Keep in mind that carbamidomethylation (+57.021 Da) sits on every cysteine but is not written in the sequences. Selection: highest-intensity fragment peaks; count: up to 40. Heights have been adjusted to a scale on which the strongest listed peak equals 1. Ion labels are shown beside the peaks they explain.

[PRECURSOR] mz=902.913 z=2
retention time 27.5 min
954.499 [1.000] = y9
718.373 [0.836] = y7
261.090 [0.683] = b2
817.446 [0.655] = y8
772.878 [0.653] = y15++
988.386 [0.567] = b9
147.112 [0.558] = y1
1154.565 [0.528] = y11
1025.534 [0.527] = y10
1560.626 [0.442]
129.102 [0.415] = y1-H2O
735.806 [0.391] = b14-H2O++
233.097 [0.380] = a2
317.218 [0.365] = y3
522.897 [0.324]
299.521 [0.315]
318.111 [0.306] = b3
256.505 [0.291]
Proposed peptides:
* MEGEGFEAHVSEGQAVK [99%]
Elemental formula: C76H117N21O28S; Bonds covered: 9 of 16; Order taken from the database: M1-E2, E4-F6, S11-Q14, A15-V16

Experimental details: Protein digestion was performed with trypsin. Spectra were recorded on Q Exactive HF using HCD fragmentation.